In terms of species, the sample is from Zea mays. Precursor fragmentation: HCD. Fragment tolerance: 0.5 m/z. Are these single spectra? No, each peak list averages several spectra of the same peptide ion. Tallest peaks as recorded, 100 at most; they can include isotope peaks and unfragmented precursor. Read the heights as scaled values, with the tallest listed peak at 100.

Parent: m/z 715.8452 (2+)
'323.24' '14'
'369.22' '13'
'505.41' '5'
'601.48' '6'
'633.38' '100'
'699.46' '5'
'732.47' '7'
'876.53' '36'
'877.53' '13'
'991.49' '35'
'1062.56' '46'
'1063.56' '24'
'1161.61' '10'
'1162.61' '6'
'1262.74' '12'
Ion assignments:
ion	m/z
y5	633.38
y6 +V	732.47
y8 +GS	876.53
y9 +N[Deamidated]	991.49
y10 +A	1062.56
y11 +V	1161.61
y12 +T	1262.74
b4	369.22
b8	699.46
y10 13C	1063.56
y11 13C	1162.61
ID: PATVAN[Deamidated]GSVPEMEK, probability 0.99
PTMs: deamidation on N6 | Theoretical neutral mass: 1429.6759 Da | Bonds covered: 7 of 13 | Order not fixed by the main ion series: P1-A2, G7-S8, P10-K14